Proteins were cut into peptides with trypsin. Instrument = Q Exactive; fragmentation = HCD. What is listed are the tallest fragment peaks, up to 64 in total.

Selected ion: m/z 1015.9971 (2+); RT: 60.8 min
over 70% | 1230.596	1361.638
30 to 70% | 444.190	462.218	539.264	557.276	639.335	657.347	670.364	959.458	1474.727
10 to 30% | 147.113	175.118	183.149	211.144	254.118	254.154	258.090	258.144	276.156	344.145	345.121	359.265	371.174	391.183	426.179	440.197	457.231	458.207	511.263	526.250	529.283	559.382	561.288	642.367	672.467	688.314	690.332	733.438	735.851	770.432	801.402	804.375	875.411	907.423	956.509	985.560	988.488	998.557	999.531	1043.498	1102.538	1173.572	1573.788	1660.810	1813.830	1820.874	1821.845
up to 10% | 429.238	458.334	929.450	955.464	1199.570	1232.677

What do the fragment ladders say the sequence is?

At charge 2+, a precursor m/z of 1015.9971 gives a neutral mass of 2029.980 Da.

From the C-terminus, the y series, with water plus one proton (19.018) as its origin:
y1 147.113: +128.095 = K
y2 276.156: +129.043 = E
y3 391.183: +115.027 = D
y4 462.218: +71.035 = A
y5 561.288: +99.070 = V
y6 690.332: +129.044 = E
y7 804.375: +114.043 = N
y8 875.411: +71.036 = A
y9 988.488: +113.077 = L/I
y10 1102.538: +114.050 = N
y11 1173.572: +71.034 = A
y12 1230.596: +57.024 = G
y13 1361.638: +131.042 = M
y14 1474.727: +113.089 = L/I
y15 1573.788: +99.061 = V
y16 1660.810: +87.022 = S
MH+ minus the last y ion: 370.18 = unidentified residues

b ions in order from the N-terminus, measured from a proton (1.007):
b2 211.144: +210.137 = a gap consistent with L/I + P
b3 371.174: +160.030 = C(+57.02)
b4 458.207: +87.033 = S
b5 557.276: +99.069 = V
b6 670.364: +113.088 = L/I
b7 801.402: +131.038 = M
b? 929.450: +128.048 = a gap consistent with Q, or A + G
b? 1043.498: +114.048 = N

Result: [210.137]C[Carbamidomethyl]SVLMGANLANEVADEK, incomplete where a mass is shown. I and L are not distinguished.

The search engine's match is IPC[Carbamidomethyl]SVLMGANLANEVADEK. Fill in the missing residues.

210.137: IP, 210.137 by calculation
The whole peptide comes to 2029.981 Da, against 2029.980 measured.

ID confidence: 99%
Fragment assignments: 147.113 [y(1) +K] | 276.156 [y(2) +E] | 391.183 [y(3) +D] | 462.218 [y(4) +A] | 561.288 [y(5) +V] | 690.332 [y(6) +E] | 804.375 [y(7) +N] | 875.411 [y(8) +A] | 988.488 [y(9) +L] | 1102.538 [y(10) +N] | 1173.572 [y(11) +A] | 1230.596 [y(12) +G] | 1361.638 [y(13) +M] | 1474.727 [y(14) +L] | 1573.788 [y(15) +V] | 1660.810 [y(16) +S] | 1820.874 [y(17) +C[Carbamidomethyl]] | 959.458 [y(18) 2+ +P] | 211.144 [b(2) +IP] | 371.174 [b(3) +C[Carbamidomethyl]] | 458.207 [b(4) +S] | 557.276 [b(5) +V] | 670.364 [b(6) +L] | 801.402 [b(7) +M] | 929.450 [b(9) +GA] | 1043.498 [b(10) +N] | 258.144 [y(2)-H2O] | 440.197 [b(4)-H2O] | 539.264 [b(5)-H2O] | 183.149 [a(2)] | 529.283 [a(5)] | 642.367 [a(6)] | 258.090 [int(PC[Carbamidomethyl])] | 345.121 [int(PC[Carbamidomethyl]S)] | 444.190 [int(PC[Carbamidomethyl]SV)] | 688.314 [int(PC[Carbamidomethyl]SVLM)]